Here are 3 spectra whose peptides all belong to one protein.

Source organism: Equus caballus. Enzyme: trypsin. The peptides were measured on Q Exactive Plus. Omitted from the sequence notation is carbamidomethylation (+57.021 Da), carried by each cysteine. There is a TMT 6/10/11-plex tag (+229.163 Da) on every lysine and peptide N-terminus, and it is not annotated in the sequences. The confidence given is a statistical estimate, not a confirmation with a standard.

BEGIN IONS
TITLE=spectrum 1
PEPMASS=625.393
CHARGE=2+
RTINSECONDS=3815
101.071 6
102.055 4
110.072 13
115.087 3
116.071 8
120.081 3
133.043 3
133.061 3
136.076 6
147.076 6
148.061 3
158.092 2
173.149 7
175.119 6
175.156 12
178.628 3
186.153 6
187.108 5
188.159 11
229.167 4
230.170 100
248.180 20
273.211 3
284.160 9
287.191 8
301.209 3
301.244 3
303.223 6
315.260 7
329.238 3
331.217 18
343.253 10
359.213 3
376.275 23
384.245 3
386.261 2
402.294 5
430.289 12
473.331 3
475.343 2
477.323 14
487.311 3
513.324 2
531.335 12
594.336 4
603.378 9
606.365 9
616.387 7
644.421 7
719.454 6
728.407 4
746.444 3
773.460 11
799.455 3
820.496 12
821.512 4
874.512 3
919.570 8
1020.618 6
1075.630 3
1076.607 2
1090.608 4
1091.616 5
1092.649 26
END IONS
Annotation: 230.17 [intact tag], 376.28 [y_1], 331.22 [b_1], 477.32 [y_2], 531.34 [b_3], 820.50 [y_5], 430.29 [b_2], 773.46 [b_5], 606.37 [y_3], 919.57 [y_6], 616.39 [prec-H2O(2+)], 644.42 [b_4], 303.22 [a_1], 719.45 [y_4], 402.29 [a_2], 102.06 [E immonium], 874.51 [b_6], 513.32 [b_3-H2O]
Plausible peptides: {"TVTLETK": "99%"}

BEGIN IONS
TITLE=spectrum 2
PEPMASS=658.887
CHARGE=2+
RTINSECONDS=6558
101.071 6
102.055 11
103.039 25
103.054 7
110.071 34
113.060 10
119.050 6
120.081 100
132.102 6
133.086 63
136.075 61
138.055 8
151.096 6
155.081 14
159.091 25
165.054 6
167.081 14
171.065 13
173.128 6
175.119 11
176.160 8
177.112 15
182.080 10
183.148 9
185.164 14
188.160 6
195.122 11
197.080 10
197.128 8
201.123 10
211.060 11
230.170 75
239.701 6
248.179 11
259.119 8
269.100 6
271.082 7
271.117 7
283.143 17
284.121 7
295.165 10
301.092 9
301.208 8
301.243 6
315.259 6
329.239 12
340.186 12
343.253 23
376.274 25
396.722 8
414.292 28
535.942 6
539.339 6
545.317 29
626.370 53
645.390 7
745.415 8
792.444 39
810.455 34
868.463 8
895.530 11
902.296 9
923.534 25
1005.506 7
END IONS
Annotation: 230.17 [intact tag], 136.08 [Y immonium], 626.37 [b_4], 792.44 [b_6-H2O], 810.46 [b_6], 414.29 [b_2], 923.53 [b_7], 343.25 [b_1], 295.17 [y_2], 182.08 [y_1], 315.26 [a_1]
Plausible peptides: {"LAPDPSLVIY": "99%"}

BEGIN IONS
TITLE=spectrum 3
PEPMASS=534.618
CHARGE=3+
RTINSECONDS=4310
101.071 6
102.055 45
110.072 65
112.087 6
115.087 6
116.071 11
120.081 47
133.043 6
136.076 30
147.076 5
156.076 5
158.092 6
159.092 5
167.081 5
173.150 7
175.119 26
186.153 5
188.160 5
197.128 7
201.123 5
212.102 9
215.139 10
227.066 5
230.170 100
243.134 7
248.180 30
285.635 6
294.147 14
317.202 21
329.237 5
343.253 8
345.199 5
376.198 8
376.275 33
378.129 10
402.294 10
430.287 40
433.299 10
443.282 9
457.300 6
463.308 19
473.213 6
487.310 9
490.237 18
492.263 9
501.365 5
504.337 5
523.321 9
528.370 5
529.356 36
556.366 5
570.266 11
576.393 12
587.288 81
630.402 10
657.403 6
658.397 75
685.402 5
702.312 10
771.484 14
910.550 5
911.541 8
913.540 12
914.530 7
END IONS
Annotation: 230.17 [intact tag], 587.29 [y_5], 658.40 [b_4], 102.06 [E immonium], 430.29 [b_2], 529.36 [b_3], 175.12 [y_1], 317.20 [b_1], 490.24 [y_4], 294.15 [y_5(2+)], 771.48 [b_5], 570.27 [y_5-NH3], 702.31 [y_6], 630.40 [a_4], 402.29 [a_2], 376.20 [y_3], 285.64 [y_5-NH3(2+)], 158.09 [y_1-NH3], 112.09 [R-NH3 immonium], 473.21 [y_4-NH3], 501.37 [a_3]
Plausible peptides: {"SIVELEDPNSNR": "99%"}

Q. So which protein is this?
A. Alpha-2-macroglobulin like 1 (A2ML1, F6YA47).

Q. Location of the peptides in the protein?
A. TVTLETK (54-60), SIVELEDPNSNR (157-168), LAPDPSLVIY (529-538).

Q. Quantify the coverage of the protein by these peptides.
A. Coverage = 29/1459 residues = 2%.